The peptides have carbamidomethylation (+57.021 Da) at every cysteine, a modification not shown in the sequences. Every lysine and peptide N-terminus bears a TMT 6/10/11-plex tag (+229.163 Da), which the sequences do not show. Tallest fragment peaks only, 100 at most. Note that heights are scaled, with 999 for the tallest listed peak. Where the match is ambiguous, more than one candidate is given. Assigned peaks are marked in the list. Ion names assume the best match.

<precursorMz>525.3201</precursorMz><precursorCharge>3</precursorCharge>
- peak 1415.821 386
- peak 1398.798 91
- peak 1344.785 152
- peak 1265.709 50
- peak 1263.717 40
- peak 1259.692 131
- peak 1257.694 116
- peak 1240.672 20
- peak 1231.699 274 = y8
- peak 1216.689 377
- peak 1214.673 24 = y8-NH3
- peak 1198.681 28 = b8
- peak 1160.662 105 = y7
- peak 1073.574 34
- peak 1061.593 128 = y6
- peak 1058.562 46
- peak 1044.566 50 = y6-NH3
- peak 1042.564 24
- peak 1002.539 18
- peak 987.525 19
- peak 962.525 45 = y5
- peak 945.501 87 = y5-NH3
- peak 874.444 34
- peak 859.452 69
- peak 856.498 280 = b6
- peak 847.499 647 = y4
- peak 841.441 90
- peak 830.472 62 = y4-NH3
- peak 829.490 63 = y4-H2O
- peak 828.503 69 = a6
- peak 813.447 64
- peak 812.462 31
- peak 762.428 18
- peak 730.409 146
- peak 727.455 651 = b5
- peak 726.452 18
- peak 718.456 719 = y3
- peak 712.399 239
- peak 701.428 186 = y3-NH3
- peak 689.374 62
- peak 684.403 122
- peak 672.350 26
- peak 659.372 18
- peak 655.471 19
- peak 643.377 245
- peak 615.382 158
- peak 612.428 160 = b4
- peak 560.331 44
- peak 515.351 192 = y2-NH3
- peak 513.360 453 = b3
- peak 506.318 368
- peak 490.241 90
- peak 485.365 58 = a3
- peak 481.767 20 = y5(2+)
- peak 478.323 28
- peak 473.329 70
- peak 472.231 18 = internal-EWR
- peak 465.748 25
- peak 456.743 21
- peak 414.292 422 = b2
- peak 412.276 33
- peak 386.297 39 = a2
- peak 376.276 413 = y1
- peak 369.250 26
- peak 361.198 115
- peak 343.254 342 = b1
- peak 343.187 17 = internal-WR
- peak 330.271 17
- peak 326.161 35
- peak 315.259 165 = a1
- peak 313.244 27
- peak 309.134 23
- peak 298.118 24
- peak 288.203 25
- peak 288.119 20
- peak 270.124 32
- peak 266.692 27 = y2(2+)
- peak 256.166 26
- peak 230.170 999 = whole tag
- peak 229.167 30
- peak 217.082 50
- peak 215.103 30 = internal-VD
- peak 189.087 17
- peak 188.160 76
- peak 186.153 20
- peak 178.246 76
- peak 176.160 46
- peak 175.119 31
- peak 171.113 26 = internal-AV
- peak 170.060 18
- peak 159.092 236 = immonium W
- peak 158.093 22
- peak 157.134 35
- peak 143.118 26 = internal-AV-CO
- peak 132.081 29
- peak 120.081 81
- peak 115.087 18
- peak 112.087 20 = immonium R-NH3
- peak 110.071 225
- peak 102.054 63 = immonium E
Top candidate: LAVVDEWRK
How sure: 0.99
Mods: only the fixed ones
Formula: C67[13C]8H122N16[15N]2O18
Precursor error: -0.6 ppm
Matched intensity: 60%
Species: Homo sapiens
Measured neutral mass: 1572.938 Da
Order not shown by the fragments: none

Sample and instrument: The sample is from Homo sapiens. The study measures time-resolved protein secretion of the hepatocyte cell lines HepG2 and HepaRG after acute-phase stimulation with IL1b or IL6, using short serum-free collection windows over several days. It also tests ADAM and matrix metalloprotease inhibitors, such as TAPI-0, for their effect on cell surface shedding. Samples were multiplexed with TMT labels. The sample: material: secretome (cell culture supernatant). Protein cleavage by trypsin. For these measurements the instrument was Q Exactive.